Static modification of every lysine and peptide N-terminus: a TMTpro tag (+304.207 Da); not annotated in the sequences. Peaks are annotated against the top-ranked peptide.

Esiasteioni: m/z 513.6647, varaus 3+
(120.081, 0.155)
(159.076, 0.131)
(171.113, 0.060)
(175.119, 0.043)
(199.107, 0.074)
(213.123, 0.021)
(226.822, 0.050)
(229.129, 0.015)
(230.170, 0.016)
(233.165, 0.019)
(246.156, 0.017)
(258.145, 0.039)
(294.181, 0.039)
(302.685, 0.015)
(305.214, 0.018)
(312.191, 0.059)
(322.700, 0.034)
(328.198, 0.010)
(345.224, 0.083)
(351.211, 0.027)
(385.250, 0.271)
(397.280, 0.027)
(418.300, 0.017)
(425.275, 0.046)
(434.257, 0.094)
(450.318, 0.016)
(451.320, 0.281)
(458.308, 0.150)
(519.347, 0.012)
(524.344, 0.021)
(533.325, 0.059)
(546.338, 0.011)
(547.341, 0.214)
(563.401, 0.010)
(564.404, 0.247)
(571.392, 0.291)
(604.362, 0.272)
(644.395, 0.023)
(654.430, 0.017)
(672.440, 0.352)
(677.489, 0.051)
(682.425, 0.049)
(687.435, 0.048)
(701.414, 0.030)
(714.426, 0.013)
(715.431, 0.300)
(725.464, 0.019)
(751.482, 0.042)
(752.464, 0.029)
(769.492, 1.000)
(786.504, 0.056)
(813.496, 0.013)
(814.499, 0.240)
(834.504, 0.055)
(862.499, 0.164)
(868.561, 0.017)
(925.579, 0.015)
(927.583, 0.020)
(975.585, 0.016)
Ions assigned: F immonium (120.08); cleaved tag (305.21); b1 (434.26); y1 (451.32); a2 (519.35); b2 (547.34); y2 (564.40); b3 (644.40); y3 (677.49); a4 (687.44); b4 (715.43); a5 (834.50); b5 (862.50); b6 (975.59)
Best match: ELPAFIIK (99%)
Chemical formula: C62[13C]14H125N11[15N]4O17 | Monoisotopic mass: 1537.9729 Da | Precursor error: -0.4 ppm | Backbone bonds with an ion: 7 of 7 | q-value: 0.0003 | Observed mass: 1537.972 Da | Stretches of unproven order: none

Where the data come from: Proteolytic enzyme: trypsin. Acquisition was done on Orbitrap Fusion Lumos.